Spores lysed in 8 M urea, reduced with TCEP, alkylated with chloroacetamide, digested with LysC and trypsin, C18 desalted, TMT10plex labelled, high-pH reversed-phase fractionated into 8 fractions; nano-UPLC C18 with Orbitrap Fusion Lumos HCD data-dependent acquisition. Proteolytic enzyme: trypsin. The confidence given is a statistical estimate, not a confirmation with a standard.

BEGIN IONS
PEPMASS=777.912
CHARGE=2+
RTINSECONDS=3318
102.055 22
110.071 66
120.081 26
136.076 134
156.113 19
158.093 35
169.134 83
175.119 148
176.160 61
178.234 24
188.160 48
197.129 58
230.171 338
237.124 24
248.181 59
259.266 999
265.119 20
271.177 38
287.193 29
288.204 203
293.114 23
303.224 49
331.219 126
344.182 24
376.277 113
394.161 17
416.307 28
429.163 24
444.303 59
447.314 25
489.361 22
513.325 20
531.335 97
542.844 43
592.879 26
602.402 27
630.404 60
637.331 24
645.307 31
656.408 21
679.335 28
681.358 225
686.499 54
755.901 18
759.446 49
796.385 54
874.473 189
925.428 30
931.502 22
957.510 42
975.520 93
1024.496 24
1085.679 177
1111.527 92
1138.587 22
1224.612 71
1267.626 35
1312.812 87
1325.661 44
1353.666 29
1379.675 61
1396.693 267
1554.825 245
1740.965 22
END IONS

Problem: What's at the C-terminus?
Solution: Arginine (R).

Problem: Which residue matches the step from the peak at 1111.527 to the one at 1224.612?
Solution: That is a gap of 113.085, so it matches leucine or isoleucine (L/I) (residue mass 113.084).

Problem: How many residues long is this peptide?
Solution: Peptide length = 11 residues.

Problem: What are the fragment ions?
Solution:
* 175.119 = y1
* 288.204 = y2
* 681.358 = y5
* 796.385 = y6
* 925.428 = y7
* 1024.496 = y8
* 1111.527 = y9
* 1224.612 = y10
* 331.219 = b1
* 444.303 = b2
* 531.335 = b3
* 630.404 = b4
* 759.446 = b5
* 874.473 = b6
* 975.520 = b7
* 1138.587 = b8
* 1267.626 = b9
* 158.093 = y1-NH3
* 271.177 = y2-NH3
* 513.325 = b3-H2O
* 957.510 = b7-H2O
* 303.224 = a1
* 416.307 = a2
* 1554.825 = parent
* 394.161 = int. TYE
* 102.055 = imm E
* 136.076 = imm Y
* 230.171 = intact tag

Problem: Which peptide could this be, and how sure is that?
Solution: (tmt)-TISVEDTYEIR 99%

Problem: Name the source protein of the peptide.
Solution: Uncharacterized N-acetyltransferase YitI (yitI, O06744), residues 6 to 16.

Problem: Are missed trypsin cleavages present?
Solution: No missed cleavages.

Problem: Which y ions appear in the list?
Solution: y1, y2, y5, y6, y7, y8, y9 and y10.